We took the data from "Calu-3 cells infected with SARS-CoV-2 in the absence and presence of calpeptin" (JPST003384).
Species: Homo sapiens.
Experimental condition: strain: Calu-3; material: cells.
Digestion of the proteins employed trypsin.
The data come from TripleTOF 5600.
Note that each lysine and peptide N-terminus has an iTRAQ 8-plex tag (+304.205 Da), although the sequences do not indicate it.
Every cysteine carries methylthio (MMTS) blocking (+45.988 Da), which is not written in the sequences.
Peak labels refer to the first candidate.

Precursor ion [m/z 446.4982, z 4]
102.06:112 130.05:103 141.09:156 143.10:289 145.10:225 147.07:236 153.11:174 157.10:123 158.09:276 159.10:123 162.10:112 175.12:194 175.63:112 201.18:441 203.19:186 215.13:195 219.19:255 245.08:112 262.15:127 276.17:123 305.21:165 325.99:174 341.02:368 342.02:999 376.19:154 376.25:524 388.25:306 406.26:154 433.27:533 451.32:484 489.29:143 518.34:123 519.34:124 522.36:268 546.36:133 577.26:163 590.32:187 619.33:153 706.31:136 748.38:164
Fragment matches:
102.06: immonium E
376.25: b1
433.27: b2
451.32: y1
522.36: y2
619.33: b4
748.38: b5
Top candidate: AGGEELDEGVAK, 0.99
PTMs: only the fixed ones; Elemental formula: C62[13C]14H127N19[15N]2O27; Precursor error: +0.9 ppm; Explained intensity: 25%; Bonds covered: 6 of 11; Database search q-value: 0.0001; Protein match: Leucine-rich repeat flightless-interacting protein 1 (LRRFIP1, Q32MZ4); Protein positions: 691-702; Measured neutral mass: 1781.964 Da; Order taken from the database: G3-E4, L6-V10